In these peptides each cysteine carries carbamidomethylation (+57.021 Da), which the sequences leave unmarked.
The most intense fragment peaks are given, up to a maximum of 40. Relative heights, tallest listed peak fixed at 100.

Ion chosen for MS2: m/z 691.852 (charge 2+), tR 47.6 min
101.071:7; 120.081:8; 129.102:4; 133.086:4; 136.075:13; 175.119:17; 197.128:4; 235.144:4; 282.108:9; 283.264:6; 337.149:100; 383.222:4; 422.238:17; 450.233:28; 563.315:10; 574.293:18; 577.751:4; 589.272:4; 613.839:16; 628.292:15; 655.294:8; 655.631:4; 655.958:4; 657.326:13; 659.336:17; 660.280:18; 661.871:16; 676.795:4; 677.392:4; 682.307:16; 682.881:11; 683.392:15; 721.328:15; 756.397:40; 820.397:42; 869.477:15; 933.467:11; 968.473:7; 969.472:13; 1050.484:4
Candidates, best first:
1. [Gln->pyro-Glu]-QPQLIVM[Oxidation]GNLDR: 90%
Mods: cyclisation to pyroglutamate on the N-terminus and oxidation on M7
Chemical formula: C59H99N17O19S
Intensity explained: 57%
Backbone bonds with an ion: 6 of 11
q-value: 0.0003
Taxon: Mus musculus
Peak assignments:
101.071: Imm-Q
175.119: y1+
337.149: b3+
422.238: a4+
450.233: b4+
563.315: b5+
574.293: y5+
657.326: y6-CH4SO+
721.328: y6+
756.397: y7-CH4SO+
820.397: y7+
869.477: y8-CH4SO+

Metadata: The sample was sourced from Mus musculus. The study combines metabolic labelling of live mice with heavy lysine (K6) and proteomic profiling to measure protein turnover and abundance in brain and spinal cord. Mouse models of neurodegeneration (TgCRND8, App NL-F knockin, SOD1-G93A) at presymptomatic and symptomatic ages are compared with age-matched wild-type mice, and ageing wild-type mice are also compared. Mice fed 13C6-lysine diet for 6-8 days; tissue fractionated, proteins detergent-extracted, SDS-PAGE, 16 gel slices in-gel trypsin digested; nanoLC C18 120 min gradient, Q Exactive Plus DDA HCD; SILAM turnover and label-free quantification in MaxQuant. Conditions of this sample: medium: heavy lysine (13C6-lysine) diet. Proteolytic enzyme: trypsin. Ion dissociation was performed by HCD.